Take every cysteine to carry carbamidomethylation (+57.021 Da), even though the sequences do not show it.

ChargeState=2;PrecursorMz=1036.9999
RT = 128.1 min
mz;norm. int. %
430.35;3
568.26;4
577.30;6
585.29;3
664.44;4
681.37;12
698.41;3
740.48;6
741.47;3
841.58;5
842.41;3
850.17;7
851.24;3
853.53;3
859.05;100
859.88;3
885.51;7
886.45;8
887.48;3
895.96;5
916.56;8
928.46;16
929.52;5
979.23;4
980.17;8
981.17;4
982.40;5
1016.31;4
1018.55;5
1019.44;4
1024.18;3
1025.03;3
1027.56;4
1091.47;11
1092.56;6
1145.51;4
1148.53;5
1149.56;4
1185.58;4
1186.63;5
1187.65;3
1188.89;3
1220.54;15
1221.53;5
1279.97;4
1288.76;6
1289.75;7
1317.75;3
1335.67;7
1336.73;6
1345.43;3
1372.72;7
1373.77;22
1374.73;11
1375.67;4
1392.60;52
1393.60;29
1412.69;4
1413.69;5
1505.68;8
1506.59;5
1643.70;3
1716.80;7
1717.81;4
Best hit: LGADPNIGDEYSTYFAIAR (confidence 0.99)
Modified residues: none
Interpreted peaks: 430.35 (y4); 577.30 (y5); 740.48 (y6); 928.46 (y8); 1091.47 (y9); 1220.54 (y10); 1335.67 (y11); 1392.60 (y12); 1505.68 (y13); 1716.80 (y15); 859.05 (y15++); 916.56 (y16++); 568.26 (b6); 681.37 (b7); 982.40 (b10); 1145.51 (b11); 1643.70 (b15); 664.44 (b7-NH3); 741.47 (y6 isotope); 929.52 (y8 isotope); 1092.56 (y9 isotope); 1221.53 (y10 isotope); 1336.73 (y11 isotope); 1393.60 (y12 isotope); 1506.59 (y13 isotope); 1717.81 (y15 isotope)

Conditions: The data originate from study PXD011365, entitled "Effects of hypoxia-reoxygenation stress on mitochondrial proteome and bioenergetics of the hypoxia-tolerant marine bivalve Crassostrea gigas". Species sampled: Magallana gigas. Proteolysis was carried out with trypsin. MS/MS fragmentation: CID. Fragments were measured at unit resolution, so match them within 0.5 m/z.